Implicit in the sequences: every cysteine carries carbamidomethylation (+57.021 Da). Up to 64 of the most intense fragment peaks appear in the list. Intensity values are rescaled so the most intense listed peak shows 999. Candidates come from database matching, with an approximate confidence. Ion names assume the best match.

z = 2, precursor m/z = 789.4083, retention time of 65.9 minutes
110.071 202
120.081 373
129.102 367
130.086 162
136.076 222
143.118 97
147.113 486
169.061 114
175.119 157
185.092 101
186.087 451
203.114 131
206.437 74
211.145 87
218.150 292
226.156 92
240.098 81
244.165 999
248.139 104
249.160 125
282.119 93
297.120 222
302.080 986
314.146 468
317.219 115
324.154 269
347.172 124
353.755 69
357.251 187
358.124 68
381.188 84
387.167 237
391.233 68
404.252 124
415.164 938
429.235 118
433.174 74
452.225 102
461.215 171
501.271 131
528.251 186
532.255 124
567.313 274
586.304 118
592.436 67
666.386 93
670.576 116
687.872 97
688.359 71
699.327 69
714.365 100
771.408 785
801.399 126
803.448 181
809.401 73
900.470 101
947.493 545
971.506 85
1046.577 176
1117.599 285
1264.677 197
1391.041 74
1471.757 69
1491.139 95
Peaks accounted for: 147.113: y1, 218.150: y2, 317.219: y3, 404.252: y4, 567.313: y5, 666.386: y6, 803.448: y7, 947.493: y9, 1046.577: y10, 1117.599: y11, 1264.677: y12, 186.087: b2, 314.146: b3, 461.215: b4, 532.255: b5, 129.102: y1-H2O, 130.086: y1-NH3, 687.872: y13-H2O(2+), 688.359: y13-NH3(2+), 169.061: b2-NH3, 297.120: b3-NH3, 282.119: internal GSH, 347.172: internal QFA, 381.188: internal VGSH, 110.071: imm(H), 120.081: imm(F), 136.076: imm(Y)
Assignment: GQQFAVGSHVYSVAK (confidence 0.99)
Modified residues: none; Precursor error: +1.4 ppm; Share of listed intensity explained: 45%; From protein: Phosphoglucomutase-like protein 5 (PGM5, Q15124); Location: 461-475; Order taken from the database: G1-Q2, G7-S8

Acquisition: Organism(s): Homo sapiens. Recorded for this sample: clinical group: histologically normal; time: adult; material: urinary bladder; extract: SDS-PAGE gel protein fractionation; method: gel fractionation, LTQ Orbitrap Elite; fraction: 12. Fragmentation used: HCD.